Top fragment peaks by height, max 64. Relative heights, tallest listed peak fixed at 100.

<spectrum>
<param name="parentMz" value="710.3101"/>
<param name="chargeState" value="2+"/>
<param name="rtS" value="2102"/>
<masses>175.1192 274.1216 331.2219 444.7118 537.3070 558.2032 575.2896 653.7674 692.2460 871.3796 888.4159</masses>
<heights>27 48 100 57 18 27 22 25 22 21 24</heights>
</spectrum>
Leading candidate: IC[Carbamidomethyl]EEPTDEDRR
Conf.: confident
Competing matches: nothing close
Monoisotopic mass: 1418.6096 Da | Mass error: -2.8 ppm | Protein's organism: Pseudomonas aeruginosa | Measured neutral mass: 1418.606 Da | Stretches of unproven order: P5-D7, E8-D9
Assigned peaks: y2 = 331.2219, y7^2 = 444.7118, b2 = 274.1216, y1 = 175.1192, PTDED internal = 558.2032, y10^2 = 653.7674, y7 = 888.4159, y4 = 575.2896

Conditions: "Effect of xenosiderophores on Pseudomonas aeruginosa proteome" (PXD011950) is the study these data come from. The sample is from Pseudomonas aeruginosa PAO1. Sample details: strain: PAO1; material: cell lysate; medium: iron-starvation medium. Enzyme used for proteolysis: trypsin. The spectra were recorded on Q Exactive.